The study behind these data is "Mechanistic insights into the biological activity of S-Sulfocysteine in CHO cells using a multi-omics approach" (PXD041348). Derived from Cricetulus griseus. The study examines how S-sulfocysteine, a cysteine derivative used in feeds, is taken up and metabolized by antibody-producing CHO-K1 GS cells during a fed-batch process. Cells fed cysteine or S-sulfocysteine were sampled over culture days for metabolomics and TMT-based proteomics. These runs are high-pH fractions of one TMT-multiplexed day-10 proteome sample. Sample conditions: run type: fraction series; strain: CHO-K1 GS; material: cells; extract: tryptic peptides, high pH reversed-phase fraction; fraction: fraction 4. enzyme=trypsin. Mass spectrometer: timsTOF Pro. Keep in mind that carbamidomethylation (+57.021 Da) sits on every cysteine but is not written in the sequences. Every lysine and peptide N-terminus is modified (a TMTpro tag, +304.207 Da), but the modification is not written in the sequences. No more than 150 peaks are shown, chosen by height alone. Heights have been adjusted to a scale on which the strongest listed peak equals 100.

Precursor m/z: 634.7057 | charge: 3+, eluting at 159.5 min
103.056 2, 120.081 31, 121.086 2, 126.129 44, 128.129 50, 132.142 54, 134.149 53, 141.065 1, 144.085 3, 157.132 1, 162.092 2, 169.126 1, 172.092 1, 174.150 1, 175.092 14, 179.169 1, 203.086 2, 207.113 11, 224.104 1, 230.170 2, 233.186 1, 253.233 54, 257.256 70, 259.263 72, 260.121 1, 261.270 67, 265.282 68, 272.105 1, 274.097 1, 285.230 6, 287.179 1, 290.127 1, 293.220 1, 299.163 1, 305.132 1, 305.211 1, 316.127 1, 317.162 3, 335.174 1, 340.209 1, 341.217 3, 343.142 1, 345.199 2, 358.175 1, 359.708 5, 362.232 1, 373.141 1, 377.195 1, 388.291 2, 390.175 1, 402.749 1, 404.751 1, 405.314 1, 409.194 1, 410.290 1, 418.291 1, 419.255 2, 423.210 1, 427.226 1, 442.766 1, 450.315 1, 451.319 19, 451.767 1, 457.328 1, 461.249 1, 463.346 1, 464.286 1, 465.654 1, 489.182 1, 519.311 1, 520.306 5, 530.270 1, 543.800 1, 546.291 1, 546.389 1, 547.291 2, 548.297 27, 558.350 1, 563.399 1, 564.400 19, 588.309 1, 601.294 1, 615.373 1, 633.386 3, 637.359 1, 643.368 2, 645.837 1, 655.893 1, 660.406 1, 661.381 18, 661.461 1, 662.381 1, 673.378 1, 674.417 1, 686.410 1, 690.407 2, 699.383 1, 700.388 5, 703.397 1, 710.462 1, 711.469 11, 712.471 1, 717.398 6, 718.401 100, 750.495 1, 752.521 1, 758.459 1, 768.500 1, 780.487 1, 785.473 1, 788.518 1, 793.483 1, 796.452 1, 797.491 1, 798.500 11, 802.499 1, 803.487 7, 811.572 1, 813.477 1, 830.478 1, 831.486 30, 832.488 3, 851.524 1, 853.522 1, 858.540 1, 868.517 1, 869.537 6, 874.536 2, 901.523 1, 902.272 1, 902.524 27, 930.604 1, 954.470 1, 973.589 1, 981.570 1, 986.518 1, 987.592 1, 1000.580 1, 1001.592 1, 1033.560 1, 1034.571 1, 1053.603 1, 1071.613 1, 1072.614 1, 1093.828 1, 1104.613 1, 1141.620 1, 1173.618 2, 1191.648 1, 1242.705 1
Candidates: {"GGELGLAMASFLK": "99%"}
Chemical formula: C74[13C]14H146N16[15N]4O23S
Error: +0.6 ppm
Explained intensity: 55%
Measured neutral mass: 1901.095 Da
Order not shown by the fragments: none
Marked peaks: y1 +K (451.319); y2 +L (564.400); y3 +F (711.469); y4 +S (798.500); y5 +A (869.537); y6 +M (1000.580); y7 +A (1071.613); b1 +G (362.232); b2 +G (419.255); b3 +E (548.297); b4 +L (661.381); b5 +G (718.401); b6 +L (831.486); b7 +A (902.524); b8 +M (1033.560); y2-H2O (546.389); y4-H2O (780.487); y5-H2O (851.524); y7-H2O (1053.603); b4-H2O (643.368); b5-H2O (700.388); b6-H2O (813.477); b10-H2O (1173.618); a3 (520.306); a4 (633.386); a5 (690.407); a6 (803.487); AM internal (203.086); imm(F) (120.081); tag ion (305.211); tag reporter (126.129); tag reporter (128.129); tag reporter (132.142); tag reporter (134.149); imm(F) 13C (121.086); b4 13C (662.381); y3 13C (712.471); b6 13C (832.488); y6 13C (1001.592); y7 13C (1072.614)